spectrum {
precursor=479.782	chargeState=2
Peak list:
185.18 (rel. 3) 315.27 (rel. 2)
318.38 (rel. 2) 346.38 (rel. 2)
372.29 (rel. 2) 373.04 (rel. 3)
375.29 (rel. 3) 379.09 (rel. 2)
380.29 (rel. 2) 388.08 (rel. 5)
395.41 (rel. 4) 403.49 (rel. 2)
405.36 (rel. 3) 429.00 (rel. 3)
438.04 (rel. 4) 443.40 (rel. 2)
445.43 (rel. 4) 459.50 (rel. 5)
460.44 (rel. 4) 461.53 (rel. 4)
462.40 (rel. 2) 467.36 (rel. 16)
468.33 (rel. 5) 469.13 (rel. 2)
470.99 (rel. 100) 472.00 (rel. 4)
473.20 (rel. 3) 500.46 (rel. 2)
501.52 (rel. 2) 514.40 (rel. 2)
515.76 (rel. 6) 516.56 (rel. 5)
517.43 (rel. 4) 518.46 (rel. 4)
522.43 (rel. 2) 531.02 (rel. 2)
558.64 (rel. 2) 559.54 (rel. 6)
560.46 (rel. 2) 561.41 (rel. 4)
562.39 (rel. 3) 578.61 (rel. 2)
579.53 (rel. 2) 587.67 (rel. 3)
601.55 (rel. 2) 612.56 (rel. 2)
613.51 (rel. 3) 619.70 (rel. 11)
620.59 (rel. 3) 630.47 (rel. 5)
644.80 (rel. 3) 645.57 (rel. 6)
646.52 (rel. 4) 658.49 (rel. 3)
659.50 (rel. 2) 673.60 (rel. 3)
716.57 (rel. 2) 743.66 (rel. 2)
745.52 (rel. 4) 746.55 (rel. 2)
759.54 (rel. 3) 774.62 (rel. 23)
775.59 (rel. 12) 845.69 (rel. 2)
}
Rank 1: LATDLVQAK
Confidence: 0.95
Runners-up: nothing close
Modifications: none | Formula: C42H75N11O14 | Matched intensity: 41% | Cleavages seen: 2 of 8 | Residues whose order the peaks leave open: L1-A2, T3-V6, Q7-K9
Ions assigned: y7 (774.62) | b2 (185.18) | b6 (613.51) | precursor-H2O²⁺ (470.99) | y7 iso1 (775.59)

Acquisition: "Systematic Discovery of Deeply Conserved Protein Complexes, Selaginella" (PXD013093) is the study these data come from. Sample from Selaginella moellendorffii. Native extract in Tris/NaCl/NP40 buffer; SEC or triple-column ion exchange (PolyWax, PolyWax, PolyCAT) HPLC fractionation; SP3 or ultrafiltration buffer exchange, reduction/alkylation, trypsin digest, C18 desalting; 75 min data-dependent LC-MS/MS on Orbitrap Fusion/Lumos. Sample details: run type: fraction series; material: green tissue; extract: native protein extract, size exclusion chromatography; fraction: SEC fraction 26. enzyme=trypsin. The instrument in this experiment was Orbitrap Fusion Lumos. MS2 resolution: low (0.5 m/z tolerance).